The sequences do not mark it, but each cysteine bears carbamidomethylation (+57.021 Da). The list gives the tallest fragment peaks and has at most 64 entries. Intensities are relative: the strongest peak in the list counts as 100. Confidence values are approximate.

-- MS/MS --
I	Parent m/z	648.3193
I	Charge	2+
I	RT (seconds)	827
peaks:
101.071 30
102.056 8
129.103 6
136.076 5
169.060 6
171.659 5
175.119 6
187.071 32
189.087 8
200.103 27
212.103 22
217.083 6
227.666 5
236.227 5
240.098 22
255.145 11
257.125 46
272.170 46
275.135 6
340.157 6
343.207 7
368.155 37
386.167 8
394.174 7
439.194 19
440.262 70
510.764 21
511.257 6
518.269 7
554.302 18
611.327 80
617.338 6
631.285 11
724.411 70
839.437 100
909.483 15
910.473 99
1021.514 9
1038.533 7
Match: EGAQADLGNPAPR, high, 99%
Mods: none
Formula: C53H86N18O20
Cleavages seen: 11 of 12
Organism: Myxococcus xanthus
Neutral mass: 1294.624 Da
Stretches of unproven order: E1-G2
Fragment matches: {"y1": 175.119, "y2": 272.170, "y3": 343.207, "y4": 440.262, "y5": 554.302, "y6": 611.327, "y7": 724.411, "y8": 839.437, "y9": 910.473, "y10": 1038.533, "b2": 187.071, "b4": 386.167, "y2-NH3": 255.145, "y10-NH3": 1021.514, "y10-H2O++": 510.764, "y10-NH3++": 511.257, "b2-H2O": 169.060, "b3-H2O": 240.098, "b4-H2O": 368.155, "b5-H2O": 439.194, "a1": 102.056, "internal AQ": 200.103, "internal NP": 212.103, "internal GAQ": 257.125, "immonium Q": 101.071}

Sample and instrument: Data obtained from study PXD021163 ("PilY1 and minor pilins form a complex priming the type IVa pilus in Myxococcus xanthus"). The material is from Myxococcus xanthus DK 1622. Conditions of this sample: strain: DK1622 derivative. Digestion enzyme: trypsin. For these measurements the instrument was Q Exactive.